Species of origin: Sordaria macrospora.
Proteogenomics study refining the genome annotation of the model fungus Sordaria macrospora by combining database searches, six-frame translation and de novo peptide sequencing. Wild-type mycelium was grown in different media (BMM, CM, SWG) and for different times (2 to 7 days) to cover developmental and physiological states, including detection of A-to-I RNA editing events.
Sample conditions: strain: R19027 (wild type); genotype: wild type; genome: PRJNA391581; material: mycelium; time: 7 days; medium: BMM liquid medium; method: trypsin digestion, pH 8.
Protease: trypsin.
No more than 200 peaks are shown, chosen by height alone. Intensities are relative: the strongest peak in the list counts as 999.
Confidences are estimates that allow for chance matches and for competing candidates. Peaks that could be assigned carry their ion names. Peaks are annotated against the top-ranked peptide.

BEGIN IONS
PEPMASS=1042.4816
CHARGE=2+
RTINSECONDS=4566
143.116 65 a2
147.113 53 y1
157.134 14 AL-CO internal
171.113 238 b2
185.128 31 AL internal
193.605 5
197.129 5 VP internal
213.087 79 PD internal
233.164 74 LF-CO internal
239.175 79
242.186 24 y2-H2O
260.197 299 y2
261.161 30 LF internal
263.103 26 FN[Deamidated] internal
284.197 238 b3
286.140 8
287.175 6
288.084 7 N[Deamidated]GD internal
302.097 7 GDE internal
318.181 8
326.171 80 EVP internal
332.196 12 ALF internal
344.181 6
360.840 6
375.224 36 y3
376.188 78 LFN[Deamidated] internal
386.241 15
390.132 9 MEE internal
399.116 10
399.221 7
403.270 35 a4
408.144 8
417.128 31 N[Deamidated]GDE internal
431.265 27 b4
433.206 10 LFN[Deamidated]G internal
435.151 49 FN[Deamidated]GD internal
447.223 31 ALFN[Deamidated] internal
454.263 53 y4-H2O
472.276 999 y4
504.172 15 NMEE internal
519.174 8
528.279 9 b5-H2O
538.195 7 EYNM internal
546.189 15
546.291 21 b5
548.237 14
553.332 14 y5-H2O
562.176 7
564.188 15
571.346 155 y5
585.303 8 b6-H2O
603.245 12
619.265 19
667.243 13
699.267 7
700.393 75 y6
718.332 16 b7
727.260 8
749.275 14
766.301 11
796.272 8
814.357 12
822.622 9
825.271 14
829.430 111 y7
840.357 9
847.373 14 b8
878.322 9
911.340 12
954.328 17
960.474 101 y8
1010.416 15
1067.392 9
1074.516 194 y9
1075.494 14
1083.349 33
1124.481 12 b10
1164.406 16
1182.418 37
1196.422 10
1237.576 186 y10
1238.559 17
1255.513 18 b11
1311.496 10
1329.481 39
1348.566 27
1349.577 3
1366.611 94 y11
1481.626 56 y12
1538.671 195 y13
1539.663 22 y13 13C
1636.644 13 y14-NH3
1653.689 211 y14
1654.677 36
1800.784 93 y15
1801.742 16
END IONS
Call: VALFN[Deamidated]GDEYNMEEVPDLK
Probability: 0.99
Modifications: deamidation on N5 | Precursor error: +1.5 ppm | Matched intensity: 86% | Bonds covered: 16 of 17 | Neutral mass: 2082.949 Da | Order taken from the database: V1-A2